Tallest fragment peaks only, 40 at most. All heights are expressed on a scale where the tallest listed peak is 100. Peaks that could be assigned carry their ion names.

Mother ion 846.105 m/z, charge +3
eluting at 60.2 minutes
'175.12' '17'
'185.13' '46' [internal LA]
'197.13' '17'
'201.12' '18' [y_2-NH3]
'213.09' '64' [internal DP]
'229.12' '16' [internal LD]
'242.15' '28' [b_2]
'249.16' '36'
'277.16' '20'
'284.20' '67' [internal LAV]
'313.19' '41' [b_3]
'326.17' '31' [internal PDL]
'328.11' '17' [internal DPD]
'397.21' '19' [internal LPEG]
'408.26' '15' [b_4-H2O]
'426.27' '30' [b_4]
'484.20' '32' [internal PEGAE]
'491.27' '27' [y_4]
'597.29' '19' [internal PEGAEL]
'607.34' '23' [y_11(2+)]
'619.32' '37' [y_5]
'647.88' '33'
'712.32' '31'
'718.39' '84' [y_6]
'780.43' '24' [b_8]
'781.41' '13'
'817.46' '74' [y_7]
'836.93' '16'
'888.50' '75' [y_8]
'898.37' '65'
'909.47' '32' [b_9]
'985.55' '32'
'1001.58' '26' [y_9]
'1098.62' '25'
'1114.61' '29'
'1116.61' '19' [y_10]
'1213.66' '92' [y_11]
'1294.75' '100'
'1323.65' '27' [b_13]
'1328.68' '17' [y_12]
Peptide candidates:
1) QLALPEGAELDADPDLAVVQC[Carbamidomethyl]LAK, probability 99%
Modifications: carbamidomethylation on C21
Monoisotopic mass: 2535.2891 Da
Share of listed intensity explained: 70%
Bond coverage: 14 of 23
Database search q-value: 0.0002
Source protein: Large ribosomal subunit protein bL25 (rplY, Q0RCD5)
Species: Frankia alni
Measured neutral mass: 2535.293 Da
Stretches of unproven order: Q1-L2, P5-A8, L10-A12, C21-K24

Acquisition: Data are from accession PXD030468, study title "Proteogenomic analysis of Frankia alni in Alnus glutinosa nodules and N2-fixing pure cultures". Source organism: Frankia alni. Experimental condition: strain: ACN14a. The proteins underwent trypsin digestion. Tandem mass spectra were obtained on Q Exactive HF.